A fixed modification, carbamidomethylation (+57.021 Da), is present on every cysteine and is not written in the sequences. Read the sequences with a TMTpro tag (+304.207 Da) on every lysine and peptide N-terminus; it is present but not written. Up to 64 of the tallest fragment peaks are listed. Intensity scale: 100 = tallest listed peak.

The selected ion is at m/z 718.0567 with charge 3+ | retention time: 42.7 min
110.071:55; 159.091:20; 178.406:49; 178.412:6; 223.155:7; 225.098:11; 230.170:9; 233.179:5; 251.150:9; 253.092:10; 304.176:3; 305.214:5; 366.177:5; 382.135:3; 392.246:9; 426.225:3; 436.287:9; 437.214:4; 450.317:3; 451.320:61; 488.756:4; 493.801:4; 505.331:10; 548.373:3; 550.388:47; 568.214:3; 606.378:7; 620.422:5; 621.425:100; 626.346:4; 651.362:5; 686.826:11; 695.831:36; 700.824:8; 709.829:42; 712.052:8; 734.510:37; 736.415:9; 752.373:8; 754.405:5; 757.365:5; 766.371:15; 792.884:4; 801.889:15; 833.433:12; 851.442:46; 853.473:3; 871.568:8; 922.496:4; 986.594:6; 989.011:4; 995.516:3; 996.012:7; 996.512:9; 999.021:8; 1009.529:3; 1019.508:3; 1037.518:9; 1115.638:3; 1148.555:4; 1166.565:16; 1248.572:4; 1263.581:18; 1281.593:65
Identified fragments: none made
Top hit: not identified
Precursor neutral mass: 2151.148 Da

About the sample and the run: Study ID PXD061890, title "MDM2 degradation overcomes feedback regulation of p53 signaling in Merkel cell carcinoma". Sample: Homo sapiens. The protein sample was treated with trypsin for digestion. The peptide ions were fragmented by HCD; the mass spectrometer was Orbitrap Fusion Lumos.